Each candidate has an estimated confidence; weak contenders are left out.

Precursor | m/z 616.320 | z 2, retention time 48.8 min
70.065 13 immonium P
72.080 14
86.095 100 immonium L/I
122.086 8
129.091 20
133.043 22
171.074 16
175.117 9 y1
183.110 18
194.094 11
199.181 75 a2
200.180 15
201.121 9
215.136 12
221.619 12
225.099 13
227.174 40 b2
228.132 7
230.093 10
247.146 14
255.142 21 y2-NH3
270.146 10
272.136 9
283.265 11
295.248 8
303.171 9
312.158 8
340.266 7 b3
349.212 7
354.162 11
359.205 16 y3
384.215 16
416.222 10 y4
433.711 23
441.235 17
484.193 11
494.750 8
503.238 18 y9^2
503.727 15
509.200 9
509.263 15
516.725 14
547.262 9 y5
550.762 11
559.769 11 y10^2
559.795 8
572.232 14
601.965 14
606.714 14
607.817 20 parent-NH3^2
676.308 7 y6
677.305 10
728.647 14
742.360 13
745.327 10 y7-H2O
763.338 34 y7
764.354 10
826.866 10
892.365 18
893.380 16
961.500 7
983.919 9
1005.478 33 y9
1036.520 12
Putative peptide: LLLESEMGSPR
Est. probability: 0.99
Mods: none
Elemental formula: C52H90N14O18S
Bond coverage: 9 of 10
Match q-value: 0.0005
Source protein: Trihelix transcription factor GT-3b (L484_022721, W9SMK5)
Neutral mass: 1230.625 Da
Order taken from the database: S9-P10

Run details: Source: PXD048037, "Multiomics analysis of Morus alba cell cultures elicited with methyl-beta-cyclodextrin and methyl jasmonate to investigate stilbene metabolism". Derived from Morus alba. Conditions of this sample: material: suspension culture cells; extract: total protein, phenol extraction, tryptic digest. Protein digestion was performed with trypsin. For these measurements the instrument was 6550 iFunnel Q-TOF LC/MS and fragmentation was done by CID.